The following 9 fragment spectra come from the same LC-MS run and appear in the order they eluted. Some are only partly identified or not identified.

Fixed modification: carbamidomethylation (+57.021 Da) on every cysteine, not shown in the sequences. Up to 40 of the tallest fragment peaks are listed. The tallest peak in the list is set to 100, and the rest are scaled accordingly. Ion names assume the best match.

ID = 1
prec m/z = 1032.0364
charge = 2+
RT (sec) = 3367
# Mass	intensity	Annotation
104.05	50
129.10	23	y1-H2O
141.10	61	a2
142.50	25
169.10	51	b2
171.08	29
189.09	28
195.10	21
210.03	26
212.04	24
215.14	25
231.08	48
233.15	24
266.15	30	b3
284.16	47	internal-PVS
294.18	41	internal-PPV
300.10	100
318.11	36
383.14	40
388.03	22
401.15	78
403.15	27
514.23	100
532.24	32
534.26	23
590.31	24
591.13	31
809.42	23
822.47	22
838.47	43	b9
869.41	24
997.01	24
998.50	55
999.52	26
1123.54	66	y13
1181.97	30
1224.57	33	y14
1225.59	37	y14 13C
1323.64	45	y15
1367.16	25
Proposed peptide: APPVSSSIVTPTGGPGPGAGNNK isolated at M+1
Confidence in the match: 60%
Alternatives: none

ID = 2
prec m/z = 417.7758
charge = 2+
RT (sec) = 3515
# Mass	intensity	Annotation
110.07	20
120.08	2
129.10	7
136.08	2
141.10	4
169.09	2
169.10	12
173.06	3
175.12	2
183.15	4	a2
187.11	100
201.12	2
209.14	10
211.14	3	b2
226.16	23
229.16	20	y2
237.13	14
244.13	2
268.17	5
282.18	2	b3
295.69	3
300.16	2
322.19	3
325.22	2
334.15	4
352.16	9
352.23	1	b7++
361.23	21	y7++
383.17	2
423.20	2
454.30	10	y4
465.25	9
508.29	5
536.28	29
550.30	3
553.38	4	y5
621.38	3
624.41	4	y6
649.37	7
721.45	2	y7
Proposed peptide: IPAVPKPI
Confidence in the match: 99%
Alternatives: none

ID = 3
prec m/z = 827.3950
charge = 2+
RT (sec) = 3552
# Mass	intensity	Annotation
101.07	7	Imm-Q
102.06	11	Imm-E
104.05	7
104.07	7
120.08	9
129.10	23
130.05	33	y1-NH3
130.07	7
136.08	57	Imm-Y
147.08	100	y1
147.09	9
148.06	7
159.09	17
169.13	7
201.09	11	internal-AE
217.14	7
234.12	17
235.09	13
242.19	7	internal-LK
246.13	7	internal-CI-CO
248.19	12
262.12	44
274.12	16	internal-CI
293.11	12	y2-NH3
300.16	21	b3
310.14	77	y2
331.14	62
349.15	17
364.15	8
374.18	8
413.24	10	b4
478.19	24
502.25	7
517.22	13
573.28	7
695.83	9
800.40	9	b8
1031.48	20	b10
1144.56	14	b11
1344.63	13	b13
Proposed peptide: IGELKSGDACIAEYQ
Confidence in the match: 99%
Alternatives: none

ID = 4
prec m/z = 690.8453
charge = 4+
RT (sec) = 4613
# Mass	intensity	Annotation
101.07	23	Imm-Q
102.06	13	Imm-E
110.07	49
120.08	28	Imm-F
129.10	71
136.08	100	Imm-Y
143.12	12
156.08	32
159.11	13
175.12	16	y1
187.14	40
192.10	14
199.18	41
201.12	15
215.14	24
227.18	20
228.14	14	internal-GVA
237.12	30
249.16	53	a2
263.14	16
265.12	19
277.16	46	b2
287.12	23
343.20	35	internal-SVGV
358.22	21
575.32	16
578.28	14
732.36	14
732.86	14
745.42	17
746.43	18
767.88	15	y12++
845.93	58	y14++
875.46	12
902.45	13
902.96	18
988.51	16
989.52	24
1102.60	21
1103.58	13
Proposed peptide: IYKDFSESVGVANIREYEENQLR isolated at M+1
Confidence in the match: 60%
Alternatives: none

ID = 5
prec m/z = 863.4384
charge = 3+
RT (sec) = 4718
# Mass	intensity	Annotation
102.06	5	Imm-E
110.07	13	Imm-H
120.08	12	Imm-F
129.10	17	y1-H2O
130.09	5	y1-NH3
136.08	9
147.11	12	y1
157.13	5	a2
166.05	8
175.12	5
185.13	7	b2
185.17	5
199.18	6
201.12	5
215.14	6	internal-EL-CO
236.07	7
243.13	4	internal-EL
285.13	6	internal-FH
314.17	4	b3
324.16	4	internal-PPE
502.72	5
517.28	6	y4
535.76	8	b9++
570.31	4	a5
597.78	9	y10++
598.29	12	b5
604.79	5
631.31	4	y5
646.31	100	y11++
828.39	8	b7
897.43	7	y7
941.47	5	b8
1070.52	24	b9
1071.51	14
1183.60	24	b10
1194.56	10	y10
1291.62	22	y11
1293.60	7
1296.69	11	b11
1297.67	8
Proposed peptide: IAEFHTELELLPPEAHENPCIK isolated at M+1
Confidence in the match: 99%
Alternatives: none

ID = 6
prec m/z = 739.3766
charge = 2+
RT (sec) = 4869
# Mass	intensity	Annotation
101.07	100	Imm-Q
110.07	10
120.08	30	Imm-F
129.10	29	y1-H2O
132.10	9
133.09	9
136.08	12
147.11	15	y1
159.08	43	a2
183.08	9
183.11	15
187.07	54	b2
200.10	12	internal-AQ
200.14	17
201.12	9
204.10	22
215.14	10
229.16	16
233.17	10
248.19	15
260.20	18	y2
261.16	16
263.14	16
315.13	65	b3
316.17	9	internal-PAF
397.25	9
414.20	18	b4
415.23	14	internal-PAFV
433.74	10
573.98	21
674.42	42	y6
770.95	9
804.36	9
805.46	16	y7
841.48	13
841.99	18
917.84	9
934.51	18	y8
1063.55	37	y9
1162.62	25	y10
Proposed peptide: DAQVEEMPAFVLK isolated at M+1
Confidence in the match: 99%
Alternatives: none

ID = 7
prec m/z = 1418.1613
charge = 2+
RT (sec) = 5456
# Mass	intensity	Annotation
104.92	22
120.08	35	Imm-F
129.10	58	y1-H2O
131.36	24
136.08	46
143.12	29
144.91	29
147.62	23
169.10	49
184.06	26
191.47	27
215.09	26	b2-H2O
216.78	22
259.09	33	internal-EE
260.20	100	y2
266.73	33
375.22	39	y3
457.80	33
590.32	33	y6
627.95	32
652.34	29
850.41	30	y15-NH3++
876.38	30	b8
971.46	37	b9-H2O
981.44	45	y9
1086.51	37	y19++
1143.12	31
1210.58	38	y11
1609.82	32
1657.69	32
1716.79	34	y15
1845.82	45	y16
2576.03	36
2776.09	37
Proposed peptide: MTLSDDVNLEEFVMTKDEFSGADIK isolated at M+1
Confidence in the match: 90%
Alternatives: none

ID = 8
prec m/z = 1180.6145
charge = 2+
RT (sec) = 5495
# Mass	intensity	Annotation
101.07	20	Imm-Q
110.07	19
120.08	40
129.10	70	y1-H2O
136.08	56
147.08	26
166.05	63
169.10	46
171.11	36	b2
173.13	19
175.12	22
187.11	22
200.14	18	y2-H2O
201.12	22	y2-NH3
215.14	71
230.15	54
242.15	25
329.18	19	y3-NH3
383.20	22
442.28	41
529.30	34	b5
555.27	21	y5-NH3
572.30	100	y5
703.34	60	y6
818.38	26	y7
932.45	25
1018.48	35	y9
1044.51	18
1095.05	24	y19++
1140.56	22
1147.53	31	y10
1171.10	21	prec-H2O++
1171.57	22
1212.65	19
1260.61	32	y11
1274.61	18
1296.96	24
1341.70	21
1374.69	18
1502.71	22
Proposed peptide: AVTKESLQELIESLDMPEQAK isolated at M+1
Confidence in the match: 90%
Alternatives: none

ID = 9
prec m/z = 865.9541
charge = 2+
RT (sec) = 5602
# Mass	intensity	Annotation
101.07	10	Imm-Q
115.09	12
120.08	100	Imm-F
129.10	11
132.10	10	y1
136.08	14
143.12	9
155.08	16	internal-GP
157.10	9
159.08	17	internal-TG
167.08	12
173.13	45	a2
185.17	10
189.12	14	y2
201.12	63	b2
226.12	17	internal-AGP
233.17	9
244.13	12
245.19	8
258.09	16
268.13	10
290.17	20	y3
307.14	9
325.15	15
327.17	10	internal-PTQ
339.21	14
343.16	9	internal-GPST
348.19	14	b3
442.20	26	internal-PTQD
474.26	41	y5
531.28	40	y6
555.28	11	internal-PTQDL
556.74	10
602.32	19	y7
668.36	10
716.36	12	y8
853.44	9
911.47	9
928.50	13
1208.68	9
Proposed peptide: SLFPTQDLLNAGPSTGL
Confidence in the match: 99%
Alternatives: none

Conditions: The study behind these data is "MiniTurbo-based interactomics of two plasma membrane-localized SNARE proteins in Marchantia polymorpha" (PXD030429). Sampled organism(s): Marchantia polymorpha. The study sets up miniTurbo-based proximity biotin labelling in the liverwort Marchantia polymorpha, using the plasma membrane SNARE proteins MpSYP12A and MpSYP13B as baits. Streptavidin pulldowns are compared with a Myc co-immunoprecipitation approach to identify candidate interactors of each SNARE. For digestion, trypsin was used. Peptides were fragmented with HCD and the spectra were recorded on Q Exactive.